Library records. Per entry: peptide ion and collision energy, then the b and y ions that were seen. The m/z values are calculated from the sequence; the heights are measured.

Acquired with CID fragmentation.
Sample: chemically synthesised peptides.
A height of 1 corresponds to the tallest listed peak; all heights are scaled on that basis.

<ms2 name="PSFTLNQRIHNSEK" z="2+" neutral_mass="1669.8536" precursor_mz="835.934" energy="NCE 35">
<masses>1573.808 1524.755 1486.776 1395.713 1339.708 1308.681 1238.660 1194.638 1125.576 1057.579 1011.533 944.495 883.474 788.394 787.408 762.881 743.892 727.373 698.360 670.357 660.335 654.844 619.834 614.289 597.823 563.292 546.292 529.293 506.270 477.230 442.241 433.208 363.187 332.160 276.155</masses>
<heights>0.01 0.02 0.02 0.01 0.04 0.15 0.08 0.46 0.24 0.30 0.07 0.26 0.12 0.03 0.31 1.00 0.16 0.31 0.20 0.12 0.06 0.24 0.06 0.25 0.16 0.03 0.05 0.02 0.01 0.24 0.03 0.07 0.09 0.03 0.01</heights>
<ion>"y13" "b13" "y12" "b12" "y11" "b11" "y10" "b10" "y9" "b9" "y8" "b8" "y7" "b7" "y13++" "b13++" "y12++" "y6" "b12++" "y11++" "b6" "b11++" "y10++" "y5" "b10++" "y9++" "b5" "b9++" "y8++" "y4" "y7++" "b4" "y3" "b3" "y2"</ion>
</ms2>

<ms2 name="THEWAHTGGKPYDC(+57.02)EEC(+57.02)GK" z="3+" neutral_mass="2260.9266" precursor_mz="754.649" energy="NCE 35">
<masses>1637.668 1500.609 1399.562 1285.519 1157.424 1105.517 1080.947 1060.371 1058.418 1029.907 1012.417 977.422 947.896 920.401 897.308 885.370 863.379 819.338 782.281 762.332 700.284 683.320 671.774 643.263 625.273 622.250 601.789 579.216 554.236 553.262 530.689 493.208 489.215 460.704 432.193 368.156 364.165 313.140 239.114</masses>
<heights>0.01 0.02 0.01 0.01 0.32 0.06 0.01 0.02 0.13 0.03 1.00 0.02 0.19 0.05 0.11 0.01 0.10 0.19 0.20 0.06 0.14 0.10 0.11 0.07 0.11 0.05 0.01 0.17 0.08 0.15 0.01 0.05 0.01 0.03 0.02 0.13 0.05 0.01 0.07</heights>
<ion>"y14" "y13" "y12" "y10" "y9" "b10" "y18++" "y8" "b18++" "b17++" "y17++" "b9" "y16++" "b8" "y7" "b15++" "b7" "y14++" "y6" "b6" "y12++" "b12++" "y11++" "y10++" "b5" "y5" "b11++" "y9++" "b4" "b10++" "y8++" "y4" "b9++" "b8++" "b7++" "b3" "y3" "b5++" "b2"</ion>
</ms2>

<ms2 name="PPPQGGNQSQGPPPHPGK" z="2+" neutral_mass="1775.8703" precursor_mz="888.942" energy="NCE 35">
<masses>1582.772 1476.698 1357.661 1339.639 1300.639 1243.618 1242.586 1145.533 1129.575 1048.481 1001.516 991.459 914.484 863.401 840.416 815.890 791.890 787.379 786.426 776.369 743.363 738.853 729.404 679.334 648.310 632.352 622.313 565.291 535.299 534.267 477.246 438.246 420.224 301.187</masses>
<heights>0.12 0.16 0.04 0.01 0.02 0.01 0.01 0.01 0.01 0.04 0.05 0.03 0.01 0.02 1.00 0.06 0.53 0.04 0.10 0.09 0.01 0.31 0.12 0.03 0.02 0.05 0.01 0.01 0.02 0.01 0.01 0.01 0.02 0.08</heights>
<ion>"y16" "b15" "y14" "b14" "y13" "y12" "b13" "b12" "y11" "b11" "y10" "b10" "y9" "b9" "y17++" "b17++" "y16++" "b16++" "y8" "b8" "y15++" "b15++" "y7" "y14++" "b7" "y6" "y12++" "y11++" "y5" "b6" "b5" "y4" "b4" "y3"</ion>
</ms2>

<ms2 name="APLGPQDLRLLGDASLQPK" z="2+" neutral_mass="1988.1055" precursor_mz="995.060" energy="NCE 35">
<masses>1843.007 1821.023 1745.954 1707.939 1650.917 1617.896 1553.865 1504.812 1425.806 1417.780 1346.743 1310.779 1231.716 1197.695 1174.694 1061.610 1041.594 959.541 948.526 928.510 922.007 854.473 825.962 815.426 809.452 792.425 777.436 758.404 752.910 713.407 709.394 679.341 673.875 655.893 643.377 616.362 572.340 564.314 531.309 521.301 485.308 436.255 372.224 339.203 282.181</masses>
<heights>0.03 0.01 0.68 0.04 0.04 0.22 0.02 0.09 0.04 0.12 1.00 0.48 0.08 0.14 0.22 0.06 0.10 0.43 0.16 0.30 0.30 0.90 0.10 0.14 0.21 0.10 0.09 0.10 0.16 0.04 0.10 0.34 0.07 0.07 0.76 0.05 0.08 0.06 0.06 0.04 0.04 0.03 0.07 0.05 0.01</heights>
<ion>"b18" "y17" "b17" "y16" "y15" "b16" "y14" "b15" "y13" "b14" "b13" "y12" "b12" "y11" "b11" "b10" "y10" "y18++" "b9" "y9" "b18++" "y16++" "y15++" "y8" "b16++" "b8" "y14++" "y7" "b15++" "y13++" "b14++" "b7" "b13++" "y12++" "y6" "b12++" "y5" "b6" "b10++" "y10++" "y4" "b5" "y3" "b4" "b3"</ion>
</ms2>

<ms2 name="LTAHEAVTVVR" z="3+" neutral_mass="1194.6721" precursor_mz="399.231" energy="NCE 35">
<masses>922.499 823.431 773.452 722.383 644.409 623.315 573.372 552.278 541.801 511.287 491.277 474.303 461.753 455.759 423.235 412.219 387.229 373.256 361.695 322.708 312.161 287.190 286.176 276.642 274.187 237.655 215.139 212.121 187.132 175.119</masses>
<heights>0.01 0.02 0.01 0.18 0.02 0.16 0.16 0.04 0.54 0.02 0.61 1.00 0.05 0.02 0.04 0.10 0.35 0.37 0.39 0.02 0.12 0.12 0.04 0.04 0.34 0.32 0.19 0.07 0.11 0.04</heights>
<ion>"b9" "b8" "y7" "b7" "y6" "b6" "y5" "b5" "y10++" "b10++" "y9++" "y4" "b9++" "y8++" "b4" "b8++" "y7++" "y3" "b7++" "y6++" "b6++" "y5++" "b3" "b5++" "y2" "y4++" "b2" "b4++" "y3++" "y1"</ion>
</ms2>

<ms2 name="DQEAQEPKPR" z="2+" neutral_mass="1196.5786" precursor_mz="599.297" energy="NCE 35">
<masses>1023.474 954.500 926.421 825.458 754.421 701.274 626.362 541.783 512.241 497.319 477.754 444.173 413.233 400.267 377.714 373.135 272.172 244.093 175.119</masses>
<heights>0.02 0.14 0.04 0.39 0.29 0.43 0.31 0.69 0.04 1.00 0.17 0.15 0.04 0.03 0.02 0.20 0.23 0.21 0.03</heights>
<ion>"b9" "y8" "b8" "y7" "y6" "b6" "y5" "y9++" "b9++" "y4" "y8++" "b4" "y7++" "y3" "y6++" "b3" "y2" "b2" "y1"</ion>
</ms2>

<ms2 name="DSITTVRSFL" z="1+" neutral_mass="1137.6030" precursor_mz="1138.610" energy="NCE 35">
<masses>1023.583 1007.516 936.551 860.447 823.467 773.415 722.420 621.372 617.314 522.303 518.246 417.198 366.202</masses>
<heights>1.00 0.06 0.01 0.02 0.02 0.06 0.01 0.01 0.01 0.01 0.01 0.01 0.01</heights>
<ion>"y9" "b9" "y8" "b8" "y7" "b7" "y6" "y5" "b6" "y4" "b5" "b4" "y3"</ion>
</ms2>

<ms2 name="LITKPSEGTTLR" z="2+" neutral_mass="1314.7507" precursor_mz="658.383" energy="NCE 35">
<masses>1202.674 1141.646 1089.590 1028.562 988.542 927.515 860.447 826.467 769.445 763.394 676.362 640.403 601.841 571.327 553.371 547.320 545.299 514.785 494.775 490.298 464.261 456.318 430.727 389.251 385.226 382.201 328.223 288.203 227.175</masses>
<heights>0.01 0.02 0.12 0.01 0.05 0.01 1.00 0.01 0.02 0.03 0.01 0.37 0.05 0.01 0.01 0.07 0.18 0.01 0.11 0.01 0.01 0.02 0.05 0.01 0.01 0.01 0.04 0.01 0.04</heights>
<ion>"y11" "b11" "y10" "b10" "y9" "b9" "y8" "b8" "b7" "y7" "y6" "b6" "y11++" "b11++" "b5" "y5" "y10++" "b10++" "y9++" "y4" "b9++" "b4" "y8++" "y3" "b7++" "y7++" "b3" "y2" "b2"</ion>
</ms2>